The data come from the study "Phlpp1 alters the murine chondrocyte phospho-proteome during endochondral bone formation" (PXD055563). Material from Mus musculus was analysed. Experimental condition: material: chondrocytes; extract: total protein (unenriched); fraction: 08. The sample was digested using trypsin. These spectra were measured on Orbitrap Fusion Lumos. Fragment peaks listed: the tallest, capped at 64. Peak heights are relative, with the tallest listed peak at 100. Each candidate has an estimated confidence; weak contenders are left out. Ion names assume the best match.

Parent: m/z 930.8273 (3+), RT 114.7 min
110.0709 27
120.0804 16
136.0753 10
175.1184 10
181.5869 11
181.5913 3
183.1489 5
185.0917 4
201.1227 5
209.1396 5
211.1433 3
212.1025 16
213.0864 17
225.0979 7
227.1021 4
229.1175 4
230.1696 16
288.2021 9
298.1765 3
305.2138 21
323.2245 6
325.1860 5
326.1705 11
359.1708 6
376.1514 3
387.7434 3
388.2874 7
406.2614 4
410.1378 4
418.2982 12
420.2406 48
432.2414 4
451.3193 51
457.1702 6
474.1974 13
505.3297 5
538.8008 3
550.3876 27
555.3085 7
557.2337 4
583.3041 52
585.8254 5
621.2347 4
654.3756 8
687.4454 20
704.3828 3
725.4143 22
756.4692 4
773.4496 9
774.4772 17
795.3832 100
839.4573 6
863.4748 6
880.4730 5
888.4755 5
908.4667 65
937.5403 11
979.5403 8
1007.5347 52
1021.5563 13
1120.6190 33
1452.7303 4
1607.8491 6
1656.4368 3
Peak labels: 451.3193 -> y1 | 550.3876 -> y2 | 687.4454 -> y3 | 774.4772 -> y4 | 387.7434 -> y4^2 | 937.5403 -> y5 | 420.2406 -> b1 | 583.3041 -> b2 | 795.3832 -> b4 | 908.4667 -> b5 | 1007.5347 -> b6 | 1120.6190 -> b7 | 756.4692 -> y4-18 | 555.3085 -> a2 | 880.4730 -> a5 | 979.5403 -> a6 | 183.1489 -> internal LP-28 | 185.0917 -> internal PD-28 | 201.1227 -> internal DL-28 | 211.1433 -> internal LP | 212.1025 -> internal PN | 213.0864 -> internal PD | 225.0979 -> internal SH | 229.1175 -> internal DL | 325.1860 -> internal LPN | 326.1705 -> internal PDL | 359.1708 -> internal PNF | 376.1514 -> internal YPD | 410.1378 -> internal FDM[+15.9949] | 474.1974 -> internal PNFD | 621.2347 -> internal PNFDM[+15.9949] | 110.0709 -> immonium H | 120.0804 -> immonium F | 136.0753 -> immonium Y | 305.2138 -> cleaved tag
Leading candidate: [+304.2071]-DYPDLVLPNFDM[+15.9949]LYSHVK[+304.2071]
Confidence: high, 99%
Alternative assignments: none
Modified residues: a TMTpro tag on the N-terminus, oxidation on M12 and a TMTpro tag on K18
Monoisotopic mass: 2789.4595 Da
Share of listed intensity explained: 77%
Bond coverage: 11 of 17
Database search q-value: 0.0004
Organism: Mus musculus
Neutral mass: 2789.460 Da